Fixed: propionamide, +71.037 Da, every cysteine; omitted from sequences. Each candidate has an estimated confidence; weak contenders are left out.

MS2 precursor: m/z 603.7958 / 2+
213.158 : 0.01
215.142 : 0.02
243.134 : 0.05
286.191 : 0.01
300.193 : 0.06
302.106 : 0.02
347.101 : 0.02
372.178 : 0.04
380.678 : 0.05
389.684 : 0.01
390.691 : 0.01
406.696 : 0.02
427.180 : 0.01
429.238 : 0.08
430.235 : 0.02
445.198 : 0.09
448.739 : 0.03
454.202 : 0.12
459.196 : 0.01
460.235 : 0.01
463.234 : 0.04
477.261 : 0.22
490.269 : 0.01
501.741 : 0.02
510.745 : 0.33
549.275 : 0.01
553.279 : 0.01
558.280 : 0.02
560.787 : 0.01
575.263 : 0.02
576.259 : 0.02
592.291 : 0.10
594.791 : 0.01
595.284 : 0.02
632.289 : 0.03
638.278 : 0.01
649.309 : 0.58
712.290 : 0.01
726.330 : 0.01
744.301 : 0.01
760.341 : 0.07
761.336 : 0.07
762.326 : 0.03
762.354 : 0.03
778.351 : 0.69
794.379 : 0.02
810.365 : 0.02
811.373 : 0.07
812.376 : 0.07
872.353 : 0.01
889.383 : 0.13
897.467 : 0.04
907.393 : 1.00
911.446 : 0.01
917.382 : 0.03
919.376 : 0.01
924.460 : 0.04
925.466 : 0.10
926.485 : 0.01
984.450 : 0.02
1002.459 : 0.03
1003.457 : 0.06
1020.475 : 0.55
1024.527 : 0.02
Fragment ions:
int IE-CO	215.142
int IE	243.134
y2-NH3+	286.191
b3+	300.193
int GDC	347.101
int IEE	372.178
y6-H2O++	380.678
y6++	389.684
b4+	429.238
y7-H2O++	445.198
y7++	454.202
y3-NH3+	460.235
y3+	477.261
y8-H2O++	501.741
y8++	510.745
b5+	558.280
y4-NH3+	575.263
y4+	592.291
parent-H2O++	594.791
parent-NH3++	595.284
y5-NH3+	632.289
y5+	649.309
y6-H2O+	760.341
y6-NH3+	761.336
y6+	778.351
y7-H2O+	889.383
y7+	907.393
y8-H2O+	1002.459
y8-NH3+	1003.457
y8+	1020.475
Leading candidate: SVIEEGDCKR
Reliability: 99%
Modified residues: only the fixed ones
Chemical formula: C48H83N15O19S
Matched intensity: 84%
Bonds covered: 6 of 9
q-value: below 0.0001
Species: Homo sapiens
Measured neutral mass: 1205.577 Da
Termini: one end was not made by the enzyme

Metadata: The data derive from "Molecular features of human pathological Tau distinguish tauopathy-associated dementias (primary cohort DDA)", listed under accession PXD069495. Source species: Homo sapiens. Recorded for this sample: material: cerebral cortex; clinical group: Alzheimer disease; extract: sarkosyl-insoluble fraction. Peptides were generated by digestion with trypsin. The instrument in this experiment was timsTOF Pro.